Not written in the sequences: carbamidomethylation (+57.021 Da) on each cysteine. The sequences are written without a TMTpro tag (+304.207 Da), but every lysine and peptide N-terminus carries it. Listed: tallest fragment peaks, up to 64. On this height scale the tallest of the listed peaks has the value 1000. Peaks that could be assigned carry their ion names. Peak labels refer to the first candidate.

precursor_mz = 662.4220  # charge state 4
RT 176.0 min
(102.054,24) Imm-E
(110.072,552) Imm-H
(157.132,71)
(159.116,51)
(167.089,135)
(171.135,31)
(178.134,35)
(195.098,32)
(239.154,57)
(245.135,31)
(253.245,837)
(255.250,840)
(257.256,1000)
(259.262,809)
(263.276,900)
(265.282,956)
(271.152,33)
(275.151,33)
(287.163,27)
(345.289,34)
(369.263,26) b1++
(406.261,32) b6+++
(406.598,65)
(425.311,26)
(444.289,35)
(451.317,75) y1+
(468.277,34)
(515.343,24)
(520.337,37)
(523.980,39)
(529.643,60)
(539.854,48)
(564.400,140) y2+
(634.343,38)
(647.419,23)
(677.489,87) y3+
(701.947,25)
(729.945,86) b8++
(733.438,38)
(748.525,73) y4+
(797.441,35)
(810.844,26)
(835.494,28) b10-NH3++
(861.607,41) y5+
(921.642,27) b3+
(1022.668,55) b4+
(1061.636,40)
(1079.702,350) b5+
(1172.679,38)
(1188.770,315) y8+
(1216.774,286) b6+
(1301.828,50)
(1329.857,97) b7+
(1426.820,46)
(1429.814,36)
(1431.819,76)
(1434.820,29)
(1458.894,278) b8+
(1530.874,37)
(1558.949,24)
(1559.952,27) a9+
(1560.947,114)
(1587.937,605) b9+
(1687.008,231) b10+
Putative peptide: KALTGHLEEVVLALLK
Confidence: 0.99
Competing matches: none close
Formula: C104[13C]21H215N23[15N]6O31
Explained intensity: 33%
Bonds covered: 14 of 15
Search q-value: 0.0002
Precursor neutral mass: 2645.659 Da
Order taken from the database: A2-L3

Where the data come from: organism=Cricetulus griseus. Sample details: run type: fraction series; strain: CHO-K1 GS; material: cells; extract: tryptic peptides, high pH reversed-phase fraction; fraction: fraction 4. The proteins underwent trypsin digestion. The measurements were made on timsTOF Pro.